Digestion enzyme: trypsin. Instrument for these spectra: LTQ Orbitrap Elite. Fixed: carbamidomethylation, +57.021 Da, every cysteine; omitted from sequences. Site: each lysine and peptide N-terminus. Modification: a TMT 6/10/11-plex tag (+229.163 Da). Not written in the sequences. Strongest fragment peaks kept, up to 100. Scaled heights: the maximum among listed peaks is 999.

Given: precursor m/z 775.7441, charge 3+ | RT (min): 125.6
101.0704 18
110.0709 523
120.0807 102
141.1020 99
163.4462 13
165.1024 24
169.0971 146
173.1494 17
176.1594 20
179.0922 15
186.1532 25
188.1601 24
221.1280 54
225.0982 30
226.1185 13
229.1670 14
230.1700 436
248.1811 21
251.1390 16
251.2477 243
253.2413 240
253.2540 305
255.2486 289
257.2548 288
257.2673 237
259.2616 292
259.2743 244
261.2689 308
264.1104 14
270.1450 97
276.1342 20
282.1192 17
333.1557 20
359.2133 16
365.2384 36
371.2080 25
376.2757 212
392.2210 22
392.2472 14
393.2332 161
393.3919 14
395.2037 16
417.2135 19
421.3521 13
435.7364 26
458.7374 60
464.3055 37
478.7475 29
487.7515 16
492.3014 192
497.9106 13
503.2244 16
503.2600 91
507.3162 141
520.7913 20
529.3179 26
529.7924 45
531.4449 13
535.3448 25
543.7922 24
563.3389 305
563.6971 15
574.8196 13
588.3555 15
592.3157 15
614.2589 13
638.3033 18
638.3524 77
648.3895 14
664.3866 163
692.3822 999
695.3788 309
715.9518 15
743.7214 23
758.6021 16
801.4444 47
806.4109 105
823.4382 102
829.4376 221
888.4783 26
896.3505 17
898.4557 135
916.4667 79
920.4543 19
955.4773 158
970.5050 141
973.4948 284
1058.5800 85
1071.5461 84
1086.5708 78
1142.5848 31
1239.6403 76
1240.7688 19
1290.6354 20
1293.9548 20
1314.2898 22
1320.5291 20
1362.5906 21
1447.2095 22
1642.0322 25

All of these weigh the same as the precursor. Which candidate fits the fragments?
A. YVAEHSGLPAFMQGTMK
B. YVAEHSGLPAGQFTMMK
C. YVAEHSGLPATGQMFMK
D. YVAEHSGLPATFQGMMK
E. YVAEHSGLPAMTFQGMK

D
Matches (b and y ions) = 16 for A, 17 for B, 17 for C, 20 for D and 16 for E.

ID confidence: 0.99
Identified fragments:
| m/z | ion |
|---|---|
| 101.0704 | Q immonium |
| 110.0709 | H immonium |
| 120.0807 | F immonium |
| 141.1020 | int PA-CO |
| 169.0971 | int PA |
| 225.0982 | int HS |
| 230.1700 | tag ion |
| 264.1104 | int HSG-H2O |
| 270.1450 | int PAT |
| 276.1342 | int FQ |
| 282.1192 | int HSG |
| 333.1557 | int FQG |
| 365.2384 | a_1 |
| 376.2757 | y_1 |
| 393.2332 | b_1 |
| 395.2037 | int HSGL |
| 417.2135 | int PATF |
| 458.7374 | b_6^2+ |
| 464.3055 | a_2 |
| 492.3014 | b_2 |
| 507.3162 | y_2 |
| 535.3448 | a_3 |
| 543.7922 | b_8^2+ |
| 563.3389 | b_3 |
| 592.3157 | b_9^2+ |
| 638.3524 | y_3 |
| 664.3866 | a_4 |
| 692.3822 | b_4 |
| 695.3788 | y_4 |
| 801.4444 | a_5 |
| 806.4109 | y_5-NH3 |
| 823.4382 | y_5 |
| 829.4376 | b_5 |
| 888.4783 | a_6 |
| 898.4557 | b_6-H2O |
| 916.4667 | b_6 |
| 955.4773 | b_7-H2O |
| 970.5050 | y_6 |
| 973.4948 | b_7 |
| 1058.5800 | a_8 |
| 1071.5461 | y_7 |
| 1086.5708 | b_8 |
| 1142.5848 | y_8 |
| 1239.6403 | y_9 |